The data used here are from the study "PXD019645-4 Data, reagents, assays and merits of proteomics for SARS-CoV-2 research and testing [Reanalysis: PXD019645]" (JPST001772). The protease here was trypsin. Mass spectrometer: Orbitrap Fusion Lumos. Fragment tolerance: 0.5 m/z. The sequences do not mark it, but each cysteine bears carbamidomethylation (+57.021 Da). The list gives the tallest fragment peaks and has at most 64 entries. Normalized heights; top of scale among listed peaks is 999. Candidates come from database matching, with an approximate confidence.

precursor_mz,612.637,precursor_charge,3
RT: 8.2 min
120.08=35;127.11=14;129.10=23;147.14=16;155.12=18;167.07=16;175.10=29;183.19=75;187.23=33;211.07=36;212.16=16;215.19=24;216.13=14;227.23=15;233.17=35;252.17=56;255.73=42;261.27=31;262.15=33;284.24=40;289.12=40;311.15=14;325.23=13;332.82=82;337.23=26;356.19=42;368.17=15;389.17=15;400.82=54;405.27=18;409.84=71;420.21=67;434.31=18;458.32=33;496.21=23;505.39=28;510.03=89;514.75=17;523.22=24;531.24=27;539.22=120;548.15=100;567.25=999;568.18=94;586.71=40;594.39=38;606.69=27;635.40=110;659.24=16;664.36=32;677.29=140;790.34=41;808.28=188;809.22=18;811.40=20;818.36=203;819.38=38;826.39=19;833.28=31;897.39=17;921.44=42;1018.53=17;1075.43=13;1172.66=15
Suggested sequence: M(ox)SVAGRAESLGPPDSFAK
Assignment confidence: 90%
Modified residues: oxidation on M1
Calculated monoisotopic mass: 1834.8883 Da
Intensity explained: 50%
Measured neutral mass: 1834.889 Da
What each peak is: 183.19 is y3²⁺ +FAK | 567.25 is y5 +DS | 284.24 is y5²⁺ | 664.36 is y6 +P | 332.82 is y6²⁺ | 586.71 is b12²⁺ | 635.40 is b13²⁺ +P | 129.10 is y1-H2O | 790.34 is a8 | 510.03 is y10²⁺ or b10²⁺ | 818.36 is y8 or b8 | 606.69 is precursor-H2O³⁺ | 568.18 is y5 iso1